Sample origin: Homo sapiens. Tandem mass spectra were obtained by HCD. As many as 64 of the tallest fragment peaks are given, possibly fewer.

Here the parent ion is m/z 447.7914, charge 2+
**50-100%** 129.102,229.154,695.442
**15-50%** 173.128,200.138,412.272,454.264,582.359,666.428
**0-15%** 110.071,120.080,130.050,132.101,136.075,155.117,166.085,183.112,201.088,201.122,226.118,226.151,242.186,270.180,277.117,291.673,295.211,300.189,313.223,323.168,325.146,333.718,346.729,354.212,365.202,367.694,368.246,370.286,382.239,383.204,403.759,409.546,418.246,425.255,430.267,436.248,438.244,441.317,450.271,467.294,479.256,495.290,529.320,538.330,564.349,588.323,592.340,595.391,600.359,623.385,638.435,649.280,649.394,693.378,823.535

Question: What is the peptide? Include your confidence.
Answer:
1. AKLKPGAPL | near certain

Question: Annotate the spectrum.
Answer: 132.101: y1 | 229.154: y2 | 300.189: y3 | 454.264: y5 | 582.359: y6 | 695.442: y7 | 823.535: y8 | 412.272: y8^2 | 200.138: b2 | 313.223: b3 | 441.317: b4 | 595.391: b6 | 666.428: b7 | 333.718: b7^2 | 382.239: b8^2 | 403.759: y8-NH3^2 | 183.112: b2-NH3 | 295.211: b3-H2O | 649.394: b7-NH3 | 638.435: a7 | 226.118: int. PGA | 242.186: int. KL | 323.168: int. PGAP | 354.212: int. KPGA

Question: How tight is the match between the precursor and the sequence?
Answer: Theory gives m/z 447.7922; the error is then -1.8 ppm.

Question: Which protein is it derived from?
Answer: Filamin-A (FLNA, P21333), residues 267 to 275; the same sequence is also encoded elsewhere (other genes: 1).

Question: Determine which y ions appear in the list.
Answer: y1, y2, y3, y5, y6, y7 and y8.

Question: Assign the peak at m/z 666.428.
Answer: That peak, m/z 666.428, is b7: the first 7 residues (AKLKPGA), charge 1+.